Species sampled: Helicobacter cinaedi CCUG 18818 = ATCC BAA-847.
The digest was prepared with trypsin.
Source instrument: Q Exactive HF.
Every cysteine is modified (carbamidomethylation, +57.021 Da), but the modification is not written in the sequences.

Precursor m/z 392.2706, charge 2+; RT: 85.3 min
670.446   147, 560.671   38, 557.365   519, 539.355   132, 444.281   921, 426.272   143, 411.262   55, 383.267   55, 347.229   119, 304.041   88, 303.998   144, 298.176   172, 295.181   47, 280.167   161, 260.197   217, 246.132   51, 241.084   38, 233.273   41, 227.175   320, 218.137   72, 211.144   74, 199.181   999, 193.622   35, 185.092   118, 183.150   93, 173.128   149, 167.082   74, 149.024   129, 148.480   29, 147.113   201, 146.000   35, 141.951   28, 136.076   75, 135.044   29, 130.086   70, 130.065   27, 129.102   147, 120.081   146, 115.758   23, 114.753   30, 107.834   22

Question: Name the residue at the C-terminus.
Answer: Lysine (K)

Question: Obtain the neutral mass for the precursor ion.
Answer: 782.527 Da, the result of (m/z minus 1.00728) times 2.

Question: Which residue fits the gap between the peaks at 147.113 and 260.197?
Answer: gap=113.084; residue=leucine or isoleucine (L/I); residue mass=113.084

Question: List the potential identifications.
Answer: LIIPSLK
P(correct): 0.99

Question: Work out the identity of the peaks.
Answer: 129.102 (y1-H2O); 130.086 (y1-NH3); 147.113 (y1); 167.082 (int. PS-H2O); 183.150 (int. IP-CO); 185.092 (int. PS); 199.181 (a2); 211.144 (int. IP); 227.175 (b2); 260.197 (y2); 280.167 (int. IPS-H2O); 298.176 (int. IPS); 347.229 (y3); 383.267 (prec-H2O 2+); 411.262 (int. IIPS); 426.272 (y4-H2O); 444.281 (y4); 539.355 (y5-H2O); 557.365 (y5); 670.446 (y6)

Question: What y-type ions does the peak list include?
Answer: y1, y2, y3, y4, y5 and y6.

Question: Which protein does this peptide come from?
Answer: Carbamoyltransferase (hypF, A0AAI8MLP4), residues 222 to 228.

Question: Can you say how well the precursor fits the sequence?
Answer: theoretical_mz=392.2706; error=+0.1 ppm.

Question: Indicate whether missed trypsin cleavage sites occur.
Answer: No missed cleavages.